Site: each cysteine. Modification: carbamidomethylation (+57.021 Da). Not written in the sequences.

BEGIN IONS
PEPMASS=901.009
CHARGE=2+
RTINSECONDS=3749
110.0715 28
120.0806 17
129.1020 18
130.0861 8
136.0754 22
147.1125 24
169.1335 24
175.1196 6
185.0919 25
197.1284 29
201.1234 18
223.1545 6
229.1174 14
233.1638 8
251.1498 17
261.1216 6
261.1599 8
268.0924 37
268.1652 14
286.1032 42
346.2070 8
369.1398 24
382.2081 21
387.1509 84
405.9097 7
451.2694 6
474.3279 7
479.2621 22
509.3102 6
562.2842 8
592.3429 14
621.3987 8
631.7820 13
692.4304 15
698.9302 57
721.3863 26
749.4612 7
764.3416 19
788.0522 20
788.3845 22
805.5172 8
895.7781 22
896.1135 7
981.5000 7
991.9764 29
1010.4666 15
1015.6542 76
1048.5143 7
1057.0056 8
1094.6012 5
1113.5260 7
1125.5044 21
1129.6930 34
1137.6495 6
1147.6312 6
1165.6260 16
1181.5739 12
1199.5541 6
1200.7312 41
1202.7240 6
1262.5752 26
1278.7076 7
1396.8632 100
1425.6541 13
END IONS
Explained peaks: 147.1125 = y1 +K; 474.3279 = y4 +TLI; 621.3987 = y5 +F; 692.4304 = y6 +A; 805.5172 = y7 +L; 1015.6542 = y9 +PL; 1129.6930 = y10 +N; 1200.7312 = y11 +A; 1396.8632 = y13 +PV; 698.9302 = y13++; 749.4612 = y14++ +T; 129.1020 = y1-H2O; 130.0861 = y1-NH3; 286.1032 = b3-H2O; 387.1509 = b4-H2O; 169.1335 = int. PV-CO; 197.1284 = int. PV; 268.1652 = int. PVA; 382.2081 = int. PVAN; 120.0806 = immonium F
Proposed sequence: DSTTPVANPLLAFTLIK
Probability correct: 99%
PTMs: none
Calculated mass: 1800.0033 Da
Intensity explained: 51%
Backbone bonds with an ion: 10 of 16
Protein: Prolyl 4-hydroxylase subunit alpha-3 (P4HA3, Q7Z4N8)
Position in protein: 78-94
Neutral mass: 1800.003 Da
Residues the ladder does not order: D1-T3, P5-V6, P9-L10, T14-I16
Apparently also in the isolation window: EVIHLEPYIALYHDFVSDSEAQK (3+), giving 229.1174 = b2; 346.2070 = y3; 479.2621 = b4; 562.2842 = y5; 592.3429 = b5; 721.3863 = b6; 764.3416 = y7; 981.5000 = b8; 1125.5044 = y10; 1165.6260 = b10; 1278.7076 = b11

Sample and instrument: The analysed material came from Homo sapiens. Note that fragmentation was by HCD.